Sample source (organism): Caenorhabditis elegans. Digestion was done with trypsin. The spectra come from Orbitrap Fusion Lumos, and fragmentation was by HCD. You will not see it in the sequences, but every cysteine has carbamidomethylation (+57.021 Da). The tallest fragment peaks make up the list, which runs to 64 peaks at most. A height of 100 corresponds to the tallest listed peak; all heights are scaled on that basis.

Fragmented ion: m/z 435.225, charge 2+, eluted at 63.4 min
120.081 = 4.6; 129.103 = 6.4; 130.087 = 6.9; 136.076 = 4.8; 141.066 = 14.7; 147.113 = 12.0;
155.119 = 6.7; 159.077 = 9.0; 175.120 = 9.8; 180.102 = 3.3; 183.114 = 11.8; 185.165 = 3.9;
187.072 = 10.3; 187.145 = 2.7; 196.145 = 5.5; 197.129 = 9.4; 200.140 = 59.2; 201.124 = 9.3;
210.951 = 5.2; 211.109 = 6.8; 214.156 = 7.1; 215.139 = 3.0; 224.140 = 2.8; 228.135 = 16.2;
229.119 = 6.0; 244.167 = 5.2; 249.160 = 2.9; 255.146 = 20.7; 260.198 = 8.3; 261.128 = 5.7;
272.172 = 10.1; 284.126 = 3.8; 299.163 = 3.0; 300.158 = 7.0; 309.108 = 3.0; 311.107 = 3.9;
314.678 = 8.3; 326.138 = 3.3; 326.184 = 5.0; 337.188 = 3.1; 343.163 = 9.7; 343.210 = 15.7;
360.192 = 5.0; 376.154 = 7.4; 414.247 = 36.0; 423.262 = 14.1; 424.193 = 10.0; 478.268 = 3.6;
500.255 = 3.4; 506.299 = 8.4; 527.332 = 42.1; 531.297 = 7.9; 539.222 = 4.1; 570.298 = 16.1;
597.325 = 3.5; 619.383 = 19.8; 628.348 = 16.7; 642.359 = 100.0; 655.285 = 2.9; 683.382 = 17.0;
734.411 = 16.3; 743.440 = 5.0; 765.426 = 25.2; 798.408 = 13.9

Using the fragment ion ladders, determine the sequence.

Taking the precursor at m/z 435.225 with its charge of 2+, we get a neutral mass of 868.435 Da.

y ions, from the C-terminus, starting at water plus a proton (19.018):
y1 147.113: +128.095 = K
y2 260.198: +113.085 = L/I
y3 423.262: +163.064 = Y
y4 570.298: +147.036 = M(+15.99)
y5 683.382: +113.084 = L/I
y6 798.408: +115.026 = D
How far from the last y ion to MH+? 71.03 = A

b ions in order from the N-terminus, measured from a proton (1.007):
b ion 187.072: +186.065 = maybe W, or A + D, or E + G; order not shown
b ion 300.158: +113.086 = L/I

The matched peptide reads ADLM(ox)YLK and has a calculated mass of 868.436 Da. The mass differences alone cannot distinguish L from I.

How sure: 0.99
Labelled peaks:
147.113: y1 +K
260.198: y2 +L
423.262: y3 +Y
570.298: y4 +M(ox)
683.382: y5 +L
798.408: y6 +D
187.072: b2 +AD
300.158: b3 +L
129.103: y1-H2O
130.087: y1-NH3
506.299: y4-CH4SO
619.383: y5-CH4SO
734.411: y6-CH4SO
159.077: a2
136.076: imm. Y